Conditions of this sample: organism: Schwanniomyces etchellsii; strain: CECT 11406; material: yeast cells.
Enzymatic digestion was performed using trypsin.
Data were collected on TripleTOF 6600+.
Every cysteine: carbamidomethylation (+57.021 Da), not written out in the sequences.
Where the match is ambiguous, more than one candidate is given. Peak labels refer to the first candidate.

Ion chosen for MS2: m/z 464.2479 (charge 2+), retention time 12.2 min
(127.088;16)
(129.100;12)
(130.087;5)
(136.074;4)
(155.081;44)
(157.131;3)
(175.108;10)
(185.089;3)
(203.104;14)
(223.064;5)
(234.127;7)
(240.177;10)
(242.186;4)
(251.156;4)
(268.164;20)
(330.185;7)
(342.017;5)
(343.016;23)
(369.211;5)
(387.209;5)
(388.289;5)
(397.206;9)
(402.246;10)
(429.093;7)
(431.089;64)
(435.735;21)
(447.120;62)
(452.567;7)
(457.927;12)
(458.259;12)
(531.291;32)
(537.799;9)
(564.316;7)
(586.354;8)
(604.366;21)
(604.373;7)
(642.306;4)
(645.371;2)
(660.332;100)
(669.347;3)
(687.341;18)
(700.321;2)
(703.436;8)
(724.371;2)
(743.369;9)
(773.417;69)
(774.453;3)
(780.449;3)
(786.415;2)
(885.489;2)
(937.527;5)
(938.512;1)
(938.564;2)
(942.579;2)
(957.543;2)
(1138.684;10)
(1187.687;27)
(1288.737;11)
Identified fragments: {"402.246": "y3 +NLR", "531.291": "y4 +E", "660.332": "y5 +E", "773.417": "y6 +L", "387.209": "y6²⁺", "435.735": "y7²⁺ +P", "155.081": "b2 +GP", "268.164": "b3 +L", "397.206": "b4 +E", "127.088": "a2", "369.211": "a4"}
Ranking:
  GPLEENLR (0.99)
Theoretical neutral mass: 926.4821 Da
Precursor mass error: -1.0 ppm
Explained intensity: 42%
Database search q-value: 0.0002